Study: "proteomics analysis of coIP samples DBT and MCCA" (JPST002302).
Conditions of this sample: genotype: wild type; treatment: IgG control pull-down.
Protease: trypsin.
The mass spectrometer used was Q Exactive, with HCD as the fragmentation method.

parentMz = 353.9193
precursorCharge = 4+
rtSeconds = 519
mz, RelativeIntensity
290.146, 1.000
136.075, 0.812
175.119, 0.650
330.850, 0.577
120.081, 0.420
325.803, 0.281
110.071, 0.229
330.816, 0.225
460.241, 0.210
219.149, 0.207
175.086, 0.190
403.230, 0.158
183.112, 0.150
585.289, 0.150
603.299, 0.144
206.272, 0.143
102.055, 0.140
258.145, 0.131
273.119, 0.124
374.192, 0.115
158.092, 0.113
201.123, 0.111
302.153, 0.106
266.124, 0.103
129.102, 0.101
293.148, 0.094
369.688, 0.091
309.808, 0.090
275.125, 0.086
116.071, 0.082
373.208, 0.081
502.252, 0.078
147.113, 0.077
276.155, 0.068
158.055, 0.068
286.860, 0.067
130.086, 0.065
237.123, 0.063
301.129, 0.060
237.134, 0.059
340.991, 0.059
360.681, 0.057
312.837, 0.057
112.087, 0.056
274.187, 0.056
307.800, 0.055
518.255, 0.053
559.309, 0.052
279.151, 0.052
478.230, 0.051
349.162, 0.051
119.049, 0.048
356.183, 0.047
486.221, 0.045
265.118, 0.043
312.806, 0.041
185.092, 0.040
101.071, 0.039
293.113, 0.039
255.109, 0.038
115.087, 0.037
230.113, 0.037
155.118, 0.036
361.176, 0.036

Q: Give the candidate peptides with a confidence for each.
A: {"VHHQTYEDIDR": "very strong"}

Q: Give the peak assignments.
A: y2 (290.15); immonium Y (136.08); y1 (175.12); immonium H (110.07); y3 (403.23); b5-H2O (585.29); b5 (603.30); immonium E (102.06); y2-NH3 (273.12); b3 (374.19); y1-NH3 (158.09); b5++ (302.15); internal-HQ (266.12); b5-H2O++ (293.15); internal-HH (275.13); b4 (502.25); internal-TY-CO (237.12); b2 (237.13); immonium R-NH3 (112.09); y4 (518.26); b3-H2O (356.18); internal-TY (265.12); immonium Q (101.07); internal-YE (293.11); internal-QT (230.11)

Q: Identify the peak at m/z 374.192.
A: m/z 374.192: b3, the first 3 residues (VHH), charge 1+.

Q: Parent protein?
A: Small ribosomal subunit protein mS22 (Mrps22, Q9CXW2), residues 244 to 254.

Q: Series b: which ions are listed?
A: b2, b3, b4 and b5.